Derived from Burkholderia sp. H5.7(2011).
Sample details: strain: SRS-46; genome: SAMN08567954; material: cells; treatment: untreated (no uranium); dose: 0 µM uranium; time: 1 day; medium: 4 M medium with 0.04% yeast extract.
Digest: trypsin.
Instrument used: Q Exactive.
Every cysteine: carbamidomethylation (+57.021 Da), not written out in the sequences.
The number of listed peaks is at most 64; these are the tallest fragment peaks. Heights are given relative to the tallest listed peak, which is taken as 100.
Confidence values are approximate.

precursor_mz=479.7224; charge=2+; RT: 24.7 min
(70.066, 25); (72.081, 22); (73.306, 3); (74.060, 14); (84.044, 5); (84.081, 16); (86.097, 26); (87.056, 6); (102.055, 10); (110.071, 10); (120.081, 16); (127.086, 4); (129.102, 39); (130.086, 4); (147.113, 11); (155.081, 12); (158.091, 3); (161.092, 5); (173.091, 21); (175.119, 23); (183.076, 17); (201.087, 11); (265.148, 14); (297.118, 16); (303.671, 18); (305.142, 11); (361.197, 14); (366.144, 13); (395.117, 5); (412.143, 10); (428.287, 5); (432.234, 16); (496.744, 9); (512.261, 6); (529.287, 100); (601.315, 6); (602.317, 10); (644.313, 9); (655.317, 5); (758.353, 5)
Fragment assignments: 175.119 (y(1) +R), 361.197 (y(2) +W), 432.234 (y(3) +A), 529.287 (y(4) +P), 265.148 (y(4)++), 644.313 (y(5) +D), 758.353 (y(6) +N), 201.087 (b(2) +EA), 158.091 (y(1)-NH3), 512.261 (y(4)-NH3), 183.076 (b(2)-H2O), 297.118 (b(3)-H2O), 412.143 (b(4)-H2O), 102.055 (a(1)), 173.091 (a(2)), 70.066 (imm P), 84.044 (imm E-H2O), 87.056 (imm N)
Sequences that fit:
* EANDPAWR, 99%
Modified residues: none
Formula: C41H59N13O14
Share of listed intensity explained: 54%
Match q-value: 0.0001
Order not shown by the fragments: E1-A2